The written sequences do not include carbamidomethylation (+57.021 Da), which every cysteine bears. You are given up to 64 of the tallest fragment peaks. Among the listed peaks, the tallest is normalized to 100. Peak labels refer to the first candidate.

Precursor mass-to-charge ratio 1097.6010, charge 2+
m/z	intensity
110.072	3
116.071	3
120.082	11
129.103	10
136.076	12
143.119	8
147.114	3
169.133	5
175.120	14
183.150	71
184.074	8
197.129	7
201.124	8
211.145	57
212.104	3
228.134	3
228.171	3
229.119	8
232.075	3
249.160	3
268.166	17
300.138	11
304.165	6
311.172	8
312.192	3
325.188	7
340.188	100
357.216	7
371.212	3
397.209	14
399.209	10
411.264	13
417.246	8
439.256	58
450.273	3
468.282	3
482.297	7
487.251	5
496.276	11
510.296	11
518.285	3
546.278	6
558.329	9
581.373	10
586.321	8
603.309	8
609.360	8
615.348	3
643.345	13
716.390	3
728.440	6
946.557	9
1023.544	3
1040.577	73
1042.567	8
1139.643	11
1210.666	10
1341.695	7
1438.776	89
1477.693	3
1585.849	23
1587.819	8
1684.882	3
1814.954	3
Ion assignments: 175.120 y1 | 304.165 y2 | 417.246 y3 | 546.278 y4 | 603.309 y5 | 716.390 y6 | 1040.577 y9 | 1139.643 y10 | 1210.666 y11 | 1341.695 y12 | 1438.776 y13 | 1585.849 y14 | 1684.882 y15 | 268.166 b3 | 510.296 b5 | 609.360 b6 | 1023.544 y9-17 | 143.119 a2 | 482.297 a5 | 300.138 internal PMA | 325.188 internal VPQ | 340.188 internal PIE | 399.209 internal PMAV | 439.256 internal PIEV | 586.321 internal PIEVF | 120.082 immonium F
Possible identities: {"GIPIEVFPMAVPQVLGELER": 0.98}
Mods: none
Chemical formula: C101H164N24O28S
Calculated mass: 2193.1868 Da
Precursor mass error: +0.3 ppm
Share of listed intensity explained: 59%
Backbone bonds with an ion: 14 of 19
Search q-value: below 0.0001
Source protein: Ribose-5-phosphate isomerase (ppm-3, V5IM49)
Position in protein: 235-254
Protein's organism: Neurospora crassa
Measured neutral mass: 2193.187 Da

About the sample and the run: The material is from Neurospora crassa. Sample details: strain: FGSC 2489; genotype: wild type; medium: Vogel's salts, pre-grown on 2% sucrose; treatment: cellobiose; dose: 0.5%; time: 2 minute. Protein digestion was performed with trypsin. Measurements were performed with Q Exactive as the instrument.